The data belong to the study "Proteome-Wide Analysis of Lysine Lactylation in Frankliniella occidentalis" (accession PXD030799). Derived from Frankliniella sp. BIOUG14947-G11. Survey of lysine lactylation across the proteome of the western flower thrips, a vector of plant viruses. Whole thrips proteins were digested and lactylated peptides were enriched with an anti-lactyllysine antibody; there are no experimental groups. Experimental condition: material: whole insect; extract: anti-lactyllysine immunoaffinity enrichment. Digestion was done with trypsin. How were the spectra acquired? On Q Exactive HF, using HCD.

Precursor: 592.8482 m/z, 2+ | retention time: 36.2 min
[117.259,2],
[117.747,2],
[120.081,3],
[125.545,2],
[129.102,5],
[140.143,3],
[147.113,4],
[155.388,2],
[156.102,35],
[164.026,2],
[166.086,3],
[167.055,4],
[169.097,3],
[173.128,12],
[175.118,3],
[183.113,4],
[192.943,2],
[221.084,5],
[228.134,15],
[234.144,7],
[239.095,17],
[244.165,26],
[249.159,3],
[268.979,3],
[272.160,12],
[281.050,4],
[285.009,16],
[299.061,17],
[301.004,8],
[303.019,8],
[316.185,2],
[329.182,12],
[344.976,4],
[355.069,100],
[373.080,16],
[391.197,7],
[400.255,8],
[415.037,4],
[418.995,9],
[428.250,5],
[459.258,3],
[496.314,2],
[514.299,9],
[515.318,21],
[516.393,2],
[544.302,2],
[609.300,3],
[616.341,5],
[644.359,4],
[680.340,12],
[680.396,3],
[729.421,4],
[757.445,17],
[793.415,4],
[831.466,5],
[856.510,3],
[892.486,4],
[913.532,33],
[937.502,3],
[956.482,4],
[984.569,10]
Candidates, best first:
- K[Lactyl]AGVLEPAISK (confidence 90%)
Mods: lactylation on K1
Formula: C53H93N13O17
Monoisotopic mass: 1183.6812 Da
Precursor error: +0.5 ppm
Bond coverage: 8 of 10
Measured neutral mass: 1183.682 Da
Assignments: y1 (147.113) | y2 (234.144) | y5 (515.318) | y6 (644.359) | y7 (757.445) | y8 (856.510) | y9 (913.532) | y10 (984.569) | b2 (272.160) | b3 (329.182) | b4 (428.250) | y1-H2O (129.102) | y4-H2O (400.255) | y5-H2O²⁺ (249.159) | a1 (173.128) | a2 (244.165) | internal AGV (228.134)